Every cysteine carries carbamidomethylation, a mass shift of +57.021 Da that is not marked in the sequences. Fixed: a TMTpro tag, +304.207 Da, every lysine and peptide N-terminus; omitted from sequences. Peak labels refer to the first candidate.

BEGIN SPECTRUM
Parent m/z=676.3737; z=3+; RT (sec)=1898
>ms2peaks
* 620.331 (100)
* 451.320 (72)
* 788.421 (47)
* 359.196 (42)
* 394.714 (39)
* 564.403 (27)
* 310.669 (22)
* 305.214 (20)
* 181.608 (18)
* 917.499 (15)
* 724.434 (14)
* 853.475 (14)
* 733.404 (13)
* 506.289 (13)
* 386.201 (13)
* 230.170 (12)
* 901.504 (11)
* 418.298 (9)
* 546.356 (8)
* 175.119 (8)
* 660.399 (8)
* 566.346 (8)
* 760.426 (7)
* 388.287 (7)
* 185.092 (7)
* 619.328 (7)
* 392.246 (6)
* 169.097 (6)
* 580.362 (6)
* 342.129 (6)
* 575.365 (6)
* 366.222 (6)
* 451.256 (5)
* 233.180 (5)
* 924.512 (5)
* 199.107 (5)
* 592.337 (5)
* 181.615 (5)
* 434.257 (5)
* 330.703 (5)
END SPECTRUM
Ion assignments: 169.097 [internal PA] | 305.214 [whole tag] | 392.246 [b1] | 451.320 [y1] | 506.289 [b2] | 564.403 [y2] | 592.337 [a3] | 620.331 [b3] | 724.434 [y3] | 760.426 [a5] | 788.421 [b5] | 853.475 [y4] | 901.504 [b6] | 924.512 [y5]
First choice: SNNPAITTAECLK, 0.99
Mods: only the fixed ones
Formula: C74[13C]14H149N19[15N]4O28S
Explained intensity: 55%
Species: Homo sapiens
Order not fixed by the main ion series: P4-A5

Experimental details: The biological material was derived from Homo sapiens. Experimental condition: material: Merkel cell carcinoma cells. Enzyme used for proteolysis: trypsin. Fragment spectra were generated by HCD and measured on Orbitrap Eclipse.